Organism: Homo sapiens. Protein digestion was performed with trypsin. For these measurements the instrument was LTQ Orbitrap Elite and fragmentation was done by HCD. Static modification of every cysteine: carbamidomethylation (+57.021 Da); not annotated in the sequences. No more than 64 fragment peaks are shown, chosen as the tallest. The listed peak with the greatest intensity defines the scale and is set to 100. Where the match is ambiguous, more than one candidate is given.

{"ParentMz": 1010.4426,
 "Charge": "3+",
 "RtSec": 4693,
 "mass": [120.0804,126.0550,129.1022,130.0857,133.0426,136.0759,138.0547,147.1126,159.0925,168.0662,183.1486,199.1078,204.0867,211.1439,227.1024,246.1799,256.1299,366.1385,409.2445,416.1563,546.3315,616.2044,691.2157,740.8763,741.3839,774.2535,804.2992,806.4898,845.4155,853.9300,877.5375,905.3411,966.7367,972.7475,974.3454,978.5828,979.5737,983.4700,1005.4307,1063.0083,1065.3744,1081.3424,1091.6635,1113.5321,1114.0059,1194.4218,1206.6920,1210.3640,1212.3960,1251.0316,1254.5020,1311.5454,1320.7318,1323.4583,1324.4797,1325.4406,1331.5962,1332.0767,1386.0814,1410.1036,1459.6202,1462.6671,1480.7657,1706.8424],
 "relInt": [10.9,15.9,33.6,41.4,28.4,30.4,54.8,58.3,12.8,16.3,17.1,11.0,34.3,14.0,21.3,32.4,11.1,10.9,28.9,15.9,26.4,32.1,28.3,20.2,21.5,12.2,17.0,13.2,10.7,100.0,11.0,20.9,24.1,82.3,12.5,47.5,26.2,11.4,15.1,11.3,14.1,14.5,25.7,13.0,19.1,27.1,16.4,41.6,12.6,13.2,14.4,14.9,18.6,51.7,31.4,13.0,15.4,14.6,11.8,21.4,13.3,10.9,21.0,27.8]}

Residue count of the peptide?
Residues: 25.

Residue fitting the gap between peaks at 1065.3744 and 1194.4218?
A difference of 129.0474 is observed; it matches glutamate (E), residue mass 129.0426.

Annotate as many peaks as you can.
147.1126 (y1 +K); 246.1799 (y2 +V); 409.2445 (y3 +Y); 806.4898 (y6 +RLQ); 877.5375 (y7 +A); 978.5828 (y8 +T); 1091.6635 (y9 +I); 546.3315 (y9++); 1206.6920 (y10 +D); 1320.7318 (y11 +N); 1480.7657 (y12 +C); 740.8763 (y12++); 1706.8424 (y14 +PE); 853.9300 (y14++); 1063.0083 (y17++ +CEE); 1113.5321 (y18++ +T); 1251.0316 (y20++ +CD); 1410.1036 (y23++ +GTC); 972.7475 (y24+++ +P); 211.1439 (b2 +IP); 804.2992 (b7); 905.3411 (b8 +T); 1065.3744 (b9 +C); 1194.4218 (b10 +E); 1323.4583 (b11 +E); 129.1022 (y1-H2O); 130.0857 (y1-NH3); 845.4155 (y14-NH3++); 183.1486 (a2); 199.1078 (internal EP-CO); 227.1024 (internal EP); 256.1299 (internal PGT); 416.1563 (internal PGTC); 616.2044 (internal PECND); 691.2157 (internal PGTCCD); 133.0426 (immonium C(cam)); 136.0759 (immonium Y); 741.3839 (y12++ isotope)

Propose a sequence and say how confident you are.
IPGTCCDTCEEPECNDITARLQYVK [98%]